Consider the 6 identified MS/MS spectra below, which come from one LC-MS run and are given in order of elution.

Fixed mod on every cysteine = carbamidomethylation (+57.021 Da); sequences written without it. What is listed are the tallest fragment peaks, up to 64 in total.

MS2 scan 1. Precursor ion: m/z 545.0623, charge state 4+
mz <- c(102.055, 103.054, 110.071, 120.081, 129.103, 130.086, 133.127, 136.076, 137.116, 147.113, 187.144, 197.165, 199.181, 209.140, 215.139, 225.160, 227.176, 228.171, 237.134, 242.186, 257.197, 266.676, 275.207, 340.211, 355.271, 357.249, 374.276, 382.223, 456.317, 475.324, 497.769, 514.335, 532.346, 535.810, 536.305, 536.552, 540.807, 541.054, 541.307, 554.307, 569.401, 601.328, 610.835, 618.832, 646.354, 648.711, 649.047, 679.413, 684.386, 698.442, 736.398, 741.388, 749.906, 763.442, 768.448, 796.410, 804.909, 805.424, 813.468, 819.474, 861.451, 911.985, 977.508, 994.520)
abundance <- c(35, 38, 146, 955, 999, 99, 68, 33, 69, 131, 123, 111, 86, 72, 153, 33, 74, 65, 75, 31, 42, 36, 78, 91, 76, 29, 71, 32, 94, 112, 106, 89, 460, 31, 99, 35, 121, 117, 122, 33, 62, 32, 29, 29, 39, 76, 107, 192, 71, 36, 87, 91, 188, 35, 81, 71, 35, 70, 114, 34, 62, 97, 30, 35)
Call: KLLTLEDKELGSGNFGTVKK [99%]
Matched intensity: 79% | Protein's organism: Homo sapiens
Labelled peaks:
y1-H2O	129.103
imm F	120.081
y5	532.346
y6	679.413
b14++	749.906
internal LT	215.139
y1	147.113
internal LT-CO	187.144
precursor-NH3++++ 2nd isotope	541.307
precursor-NH3++++	540.807
precursor-NH3++++ isotope	541.054
b7	813.468
y4	475.324
y10++	497.769
y1-NH3	130.086
y17++	911.985
b4	456.317
b14-NH3++	741.388
y6++	340.211
y5-H2O	514.335
internal LL-CO	199.181
y2	275.207
b3	355.271
internal LL	227.176
y3	374.276
y15-NH3++	796.410
internal VK	228.171
b5	569.401
y16++	861.451
y2-H2O	257.197
b6	698.442
y5++	266.676
y15++	804.909
y10	994.520
imm E	102.055
b2-NH3	225.160
y11++	554.307
b9++	535.810
b2	242.186
y10-NH3	977.508
y3-NH3	357.249
y12++	618.832

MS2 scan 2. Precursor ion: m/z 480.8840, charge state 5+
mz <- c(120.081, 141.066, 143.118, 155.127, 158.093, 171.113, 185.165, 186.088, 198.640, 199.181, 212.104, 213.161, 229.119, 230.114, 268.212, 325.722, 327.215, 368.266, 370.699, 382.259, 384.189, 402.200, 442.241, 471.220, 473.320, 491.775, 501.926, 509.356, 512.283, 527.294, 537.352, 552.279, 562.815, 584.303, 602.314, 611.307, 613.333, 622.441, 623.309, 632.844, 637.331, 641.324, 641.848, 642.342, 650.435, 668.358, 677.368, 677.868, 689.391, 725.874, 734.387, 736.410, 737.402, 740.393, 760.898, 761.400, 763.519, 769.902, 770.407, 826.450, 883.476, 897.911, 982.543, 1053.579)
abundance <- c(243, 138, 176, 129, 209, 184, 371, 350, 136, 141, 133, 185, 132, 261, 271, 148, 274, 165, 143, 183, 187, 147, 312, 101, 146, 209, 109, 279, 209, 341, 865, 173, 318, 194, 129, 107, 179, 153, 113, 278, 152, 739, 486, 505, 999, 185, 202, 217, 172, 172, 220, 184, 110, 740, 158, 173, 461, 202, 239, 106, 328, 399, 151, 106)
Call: GRLPLLLVANAGTAAVGHTDKIGR [99%]
Matched intensity: 64%
Labelled peaks:
b6	650.435
b5	537.352
y13++	641.848
b7	763.519
internal LV-CO	185.165
internal AN	186.088
y10++	527.294
y8	883.476
y11++	562.815
y8++	442.241
a5	509.356
y13-H2O++	632.844
b3	327.215
internal AGT	230.114
y16++ isotope	770.407
y15++	734.387
y14++ isotope	677.868
y9++	491.775
y1-NH3	158.093
y14++	677.368
y16++	769.902
internal LV	213.161
y14-H2O++	668.358
internal VA	171.113
b7++	382.259
y12++	613.333
internal VA-CO	143.118
y16-NH3++	761.400
y15-NH3++	725.874
y6	689.391
y16-H2O++	760.898
a6	622.441
y9	982.543
b6++	325.722
y4	473.320
internal AGT-H2O	212.104
y7	826.450
y10	1053.579

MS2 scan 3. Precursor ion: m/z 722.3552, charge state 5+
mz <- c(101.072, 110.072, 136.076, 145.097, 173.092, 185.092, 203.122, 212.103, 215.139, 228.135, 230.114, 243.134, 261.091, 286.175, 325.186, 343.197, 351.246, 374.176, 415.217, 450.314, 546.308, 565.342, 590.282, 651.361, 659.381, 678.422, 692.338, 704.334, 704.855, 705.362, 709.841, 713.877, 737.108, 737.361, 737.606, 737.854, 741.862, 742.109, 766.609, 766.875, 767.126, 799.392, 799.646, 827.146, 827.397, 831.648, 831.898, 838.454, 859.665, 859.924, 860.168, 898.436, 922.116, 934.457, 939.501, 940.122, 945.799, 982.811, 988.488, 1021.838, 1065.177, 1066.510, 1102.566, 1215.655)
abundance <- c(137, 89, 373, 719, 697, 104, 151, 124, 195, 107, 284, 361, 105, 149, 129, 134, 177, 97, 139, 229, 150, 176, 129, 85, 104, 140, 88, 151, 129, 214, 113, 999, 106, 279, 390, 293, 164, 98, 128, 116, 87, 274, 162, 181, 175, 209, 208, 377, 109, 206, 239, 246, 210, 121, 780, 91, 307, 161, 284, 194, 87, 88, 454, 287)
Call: TALEMVQAAGTDRHCVTFVLHEEDHTLGNSLR [90%]
Matched intensity: 30% | Protein's organism: Homo sapiens
Labelled peaks:
a2	145.097
b2	173.092
y25+++	945.799
y26+++	988.488
internal AGT	230.114
y23+++	898.436
y24+++	922.116
b8-NH3	827.397
y12++	704.334
y5	546.308
b3	286.175
b4	415.217
imm Q	101.072
internal AGT-H2O	212.103
y16++	934.457
y6	659.381
internal LEM	374.176
imm H	110.072
y28+++	1065.177

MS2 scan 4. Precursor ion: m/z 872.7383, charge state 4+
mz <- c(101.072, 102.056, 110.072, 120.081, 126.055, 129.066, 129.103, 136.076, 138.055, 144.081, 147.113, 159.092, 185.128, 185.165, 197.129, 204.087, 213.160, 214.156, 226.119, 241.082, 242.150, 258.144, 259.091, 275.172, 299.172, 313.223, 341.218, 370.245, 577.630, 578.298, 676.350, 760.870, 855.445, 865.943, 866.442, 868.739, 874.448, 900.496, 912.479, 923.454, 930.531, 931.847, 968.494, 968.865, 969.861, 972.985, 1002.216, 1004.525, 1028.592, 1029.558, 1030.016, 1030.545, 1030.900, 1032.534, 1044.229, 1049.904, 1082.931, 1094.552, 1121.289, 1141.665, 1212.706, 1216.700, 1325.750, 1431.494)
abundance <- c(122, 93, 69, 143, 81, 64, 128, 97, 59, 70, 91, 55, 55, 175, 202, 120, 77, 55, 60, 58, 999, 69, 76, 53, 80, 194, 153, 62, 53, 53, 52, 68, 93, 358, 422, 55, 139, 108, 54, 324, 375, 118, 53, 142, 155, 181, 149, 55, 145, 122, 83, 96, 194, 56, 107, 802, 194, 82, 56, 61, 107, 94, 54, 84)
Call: GALVGSVDPTLREQQLQQELLALKQQQQLQK [90%]
Matched intensity: 51% | Protein's organism: Homo sapiens
Labelled peaks:
b3	242.150
y27+++	1049.904
y23+++	930.531
a4	313.223
y28+++	1082.931
y26+++	1030.900
internal LV-CO	185.165
b4	341.218
y8	1028.592
y24+++	968.865
y1-H2O	129.103
a2	101.072
y7	900.496
y10	1212.706
imm E	102.056
y1	147.113
internal LV	213.160
y2-NH3	258.144
b2	129.066
y3-H2O	370.245
y9	1141.665
a3	214.156
internal AL	185.128
y2	275.172

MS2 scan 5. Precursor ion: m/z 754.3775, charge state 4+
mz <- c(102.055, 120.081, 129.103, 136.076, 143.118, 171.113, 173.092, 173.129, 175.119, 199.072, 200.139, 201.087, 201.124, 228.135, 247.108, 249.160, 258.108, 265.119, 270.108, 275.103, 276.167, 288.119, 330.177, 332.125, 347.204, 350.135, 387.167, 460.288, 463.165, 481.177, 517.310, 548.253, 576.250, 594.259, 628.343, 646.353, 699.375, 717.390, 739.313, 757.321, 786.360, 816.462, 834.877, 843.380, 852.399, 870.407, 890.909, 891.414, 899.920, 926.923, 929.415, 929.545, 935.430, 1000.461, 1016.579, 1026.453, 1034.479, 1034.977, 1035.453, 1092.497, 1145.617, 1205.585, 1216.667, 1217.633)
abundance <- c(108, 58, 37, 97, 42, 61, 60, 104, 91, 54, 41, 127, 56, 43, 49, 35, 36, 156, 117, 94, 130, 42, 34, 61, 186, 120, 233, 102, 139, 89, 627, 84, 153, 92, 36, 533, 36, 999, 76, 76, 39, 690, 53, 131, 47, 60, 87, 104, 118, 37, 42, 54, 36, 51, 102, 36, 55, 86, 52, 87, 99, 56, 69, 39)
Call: EYGMIYLGKDTNGENIAESLVAEGLATR [99%]
Matched intensity: 86% | Protein's organism: Homo sapiens
Labelled peaks:
y7	717.390
y8	816.462
y5	517.310
y6	646.353
y3	347.204
a2	265.119
b5-H2O	576.250
b4-H2O	463.165
b15++	843.380
y2	276.167
internal AE	201.087
b3	350.135
b16++	899.920
internal AES-H2O	270.108
a1	102.055
b16-NH3++	891.414
internal SL-CO	173.129
y4	460.288
y10	1016.579
y11	1145.617
imm Y	136.076
b2-H2O	275.103
b5	594.259
y1	175.119
b4	481.177
b16-H2O++	890.909
b19-H2O++ isotope	1034.977
b6	757.321
b6-H2O	739.313
b3-H2O	332.125
internal LG	171.113
internal AT	173.092
b7	870.407
internal SL	201.124
b19-H2O++	1034.479
y9	929.545
b7-H2O	852.399
internal NI	228.135
internal LG-CO	143.118
internal AES	288.119
internal NI-CO	200.139
b14++	786.360
b17-NH3++	926.923
b17++	935.430
y7-H2O	699.375
y6-H2O	628.343
internal AEG	258.108
y3-NH3	330.177

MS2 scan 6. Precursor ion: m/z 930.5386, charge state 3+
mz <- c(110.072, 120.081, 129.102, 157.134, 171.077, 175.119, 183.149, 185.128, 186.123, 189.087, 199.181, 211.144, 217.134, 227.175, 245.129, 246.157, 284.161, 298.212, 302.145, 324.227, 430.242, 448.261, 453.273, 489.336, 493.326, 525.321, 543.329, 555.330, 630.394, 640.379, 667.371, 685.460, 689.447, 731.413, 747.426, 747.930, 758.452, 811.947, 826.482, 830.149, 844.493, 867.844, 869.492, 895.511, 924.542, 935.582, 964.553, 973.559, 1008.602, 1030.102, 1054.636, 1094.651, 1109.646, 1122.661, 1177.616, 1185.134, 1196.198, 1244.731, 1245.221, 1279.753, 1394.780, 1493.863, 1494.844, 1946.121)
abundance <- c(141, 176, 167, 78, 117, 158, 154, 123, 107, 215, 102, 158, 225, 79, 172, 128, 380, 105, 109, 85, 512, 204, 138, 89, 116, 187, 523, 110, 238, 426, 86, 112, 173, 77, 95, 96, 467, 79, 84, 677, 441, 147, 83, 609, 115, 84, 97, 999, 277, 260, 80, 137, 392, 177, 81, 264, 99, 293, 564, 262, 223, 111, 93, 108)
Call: STLPFGKIPILEVDGLTLHQSLAIAR [99%]
Matched intensity: 79% | Protein's organism: Homo sapiens
Labelled peaks:
y18++	973.559
y23+++	830.149
y8	895.511
internal PFGKI	543.329
y7	758.452
b8	844.493
y12++	640.379
y10	1109.646
b3-H2O	284.161
y23++	1244.731
y9	1008.602
y12	1279.753
y19++	1030.102
y6	630.394
internal PF-CO	217.134
y13	1394.780
b2	189.087
y8++	448.261
y21++	1122.661
imm F	120.081
internal PF	245.129
internal LP	211.144
y1	175.119
internal LP-CO	183.149
y24+++	867.844
imm H	110.072
internal PILE	453.273
y2	246.157
internal LA	185.128
b2-H2O	171.077
precursor-H2O+++	924.542
y14	1493.863
y10++	555.330
y18	1946.121
internal GK	186.123
internal LAI	298.212
internal IL-CO	199.181
y22++	1196.198
y18-H2O++	964.553
y14++ isotope	747.930
y14++	747.426
internal PILEVD	667.371
internal IPI	324.227
b8-H2O	826.482
b10	1054.636
internal IL	227.175
y15++	811.947
internal LA-CO	157.134
b7	731.413

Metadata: In terms of species, the sample is from Homo sapiens. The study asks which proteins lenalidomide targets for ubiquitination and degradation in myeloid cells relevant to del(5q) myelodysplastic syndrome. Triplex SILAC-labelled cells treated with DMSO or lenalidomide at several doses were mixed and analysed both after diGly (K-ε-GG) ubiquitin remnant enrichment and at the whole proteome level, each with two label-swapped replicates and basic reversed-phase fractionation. Sample details: extract: whole proteome; method: triplex SILAC (light/medium/heavy), basic reversed-phase fractionation, Q Exactive; silac mix: light DMSO, medium lenalidomide 1 uM, heavy lenalidomide 10 uM; fraction: 11. Proteins were digested with trypsin. Dissociation method: HCD.